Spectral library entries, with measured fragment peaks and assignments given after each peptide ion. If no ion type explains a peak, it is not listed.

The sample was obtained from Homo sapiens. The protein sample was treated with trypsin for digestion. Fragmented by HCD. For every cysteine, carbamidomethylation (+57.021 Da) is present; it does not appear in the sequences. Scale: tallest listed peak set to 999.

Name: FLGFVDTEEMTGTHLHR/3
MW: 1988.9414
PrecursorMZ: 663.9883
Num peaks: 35
175.119 231 y_1
177.102 156 GF-CO internal
205.097 144 GF internal
217.081 49 DT internal
231.098 22 TE internal
233.164 999 a_2
261.159 325 b_2
304.165 52 GFV internal
312.177 215 y_2
318.180 195 b_3
360.138 27 TEE internal
425.262 141 y_3
475.168 68 DTEE internal
541.261 50 y_9++
562.318 119 y_4
656.312 212 y_11++
704.817 47 y_12-H2O++
705.320 62 y_12-H2O++ isotope
713.818 266 y_12++
720.388 275 y_6
754.355 45 y_13-H2O++
754.848 69 y_13-NH3++
763.354 259 y_13++
803.421 27 y_7-H2O
821.437 360 y_7
836.891 78 y_14++
837.398 101 y_14++ isotope
856.391 83 y_15-H2O++
865.399 495 y_15++
865.901 593 y_15++ isotope
921.942 51 y_16++
952.474 239 y_8
1081.516 191 y_9
1210.559 153 y_10
1426.639 122 y_12
Certainty: 99%